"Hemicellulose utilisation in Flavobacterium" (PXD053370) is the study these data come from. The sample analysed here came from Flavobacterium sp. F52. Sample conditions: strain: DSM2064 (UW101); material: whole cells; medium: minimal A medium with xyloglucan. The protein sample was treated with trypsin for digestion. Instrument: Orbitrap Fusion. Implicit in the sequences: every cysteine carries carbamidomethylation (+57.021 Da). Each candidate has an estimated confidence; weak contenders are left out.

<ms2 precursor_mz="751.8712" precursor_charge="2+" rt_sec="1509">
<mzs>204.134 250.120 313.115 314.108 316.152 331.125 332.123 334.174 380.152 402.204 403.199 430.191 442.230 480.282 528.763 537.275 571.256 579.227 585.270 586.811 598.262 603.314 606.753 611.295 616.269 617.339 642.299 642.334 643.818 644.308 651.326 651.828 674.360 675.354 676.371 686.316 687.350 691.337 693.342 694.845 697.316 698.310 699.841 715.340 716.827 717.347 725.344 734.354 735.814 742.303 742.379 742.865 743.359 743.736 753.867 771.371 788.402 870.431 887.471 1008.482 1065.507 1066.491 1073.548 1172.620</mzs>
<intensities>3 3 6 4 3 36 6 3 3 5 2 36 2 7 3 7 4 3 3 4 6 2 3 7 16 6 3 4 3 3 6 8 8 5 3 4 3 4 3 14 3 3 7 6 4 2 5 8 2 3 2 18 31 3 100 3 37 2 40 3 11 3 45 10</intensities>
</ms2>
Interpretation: NSEVWVNGHYLGK
Reliability: 99%
Modifications: none | Theoretical neutral mass: 1501.7314 Da | Bonds covered: 10 of 12 | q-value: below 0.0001 | From protein: Beta-galactosidase (lacZ_2, A0AAC9D1W6) | Observed mass: 1501.728 Da
Assigned peaks: 204.134 y2, 480.282 y4, 617.339 y5, 674.360 y6, 788.402 y7, 887.471 y8, 1073.548 y9, 537.275 y9(2+), 1172.620 y10, 586.811 y10(2+), 651.326 y11(2+), 694.845 y12(2+), 331.125 b3, 430.191 b4, 616.269 b5, 715.340 b6, 771.371 y7-NH3, 528.763 y9-NH3(2+), 642.334 y11-H2O(2+), 313.115 b3-H2O, 598.262 b5-H2O, 698.310 b6-NH3, 742.865 prec-H2O(2+), 743.359 prec-NH3(2+), 316.152 internal SEV, 334.174 internal YLG, 651.828 y11(2+) M+1